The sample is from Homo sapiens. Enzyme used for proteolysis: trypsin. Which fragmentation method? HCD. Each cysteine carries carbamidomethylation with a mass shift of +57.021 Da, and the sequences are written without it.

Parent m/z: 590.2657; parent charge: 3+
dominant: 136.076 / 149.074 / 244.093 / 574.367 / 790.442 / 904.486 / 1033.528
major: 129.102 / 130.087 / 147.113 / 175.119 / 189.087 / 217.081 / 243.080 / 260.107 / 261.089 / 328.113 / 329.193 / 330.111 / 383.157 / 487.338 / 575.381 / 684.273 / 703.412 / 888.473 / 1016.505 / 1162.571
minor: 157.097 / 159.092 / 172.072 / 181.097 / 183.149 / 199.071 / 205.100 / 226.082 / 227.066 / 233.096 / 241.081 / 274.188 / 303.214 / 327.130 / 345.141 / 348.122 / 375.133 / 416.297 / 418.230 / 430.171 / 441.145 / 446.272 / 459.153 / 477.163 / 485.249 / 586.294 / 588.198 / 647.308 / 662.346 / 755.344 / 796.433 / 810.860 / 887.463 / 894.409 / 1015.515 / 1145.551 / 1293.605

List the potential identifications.
MQDTMEENSESALRK
Conf.: 0.99

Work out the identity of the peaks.
- y1-H2O, 129.102
- y1-NH3, 130.087
- y1, 147.113
- int DT-CO, 189.087
- int DT-H2O, 199.071
- int TM-CO, 205.100
- int DT, 217.081
- int TM, 233.096
- b2-NH3, 243.080
- int QD, 244.093
- b2, 260.107
- int ME, 261.089
- y2, 303.214
- int QDT-H2O, 327.130
- int DTM-H2O, 330.111
- int QDT, 345.141
- int DTM, 348.122
- b3, 375.133
- y3, 416.297
- b4-NH3, 459.153
- int DTME, 477.163
- y4, 487.338
- y5, 574.367
- y11^2, 647.308
- y6, 703.412
- y13^2, 755.344
- y7, 790.442
- y14-NH3^2, 810.860
- y8-NH3, 887.463
- y8, 904.486
- y9-H2O, 1015.515
- y9-NH3, 1016.505
- y9, 1033.528
- y10-NH3, 1145.551
- y10, 1162.571
- y11, 1293.605

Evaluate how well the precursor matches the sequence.
The deviation from the calculated m/z of 590.2662 is -0.8 ppm.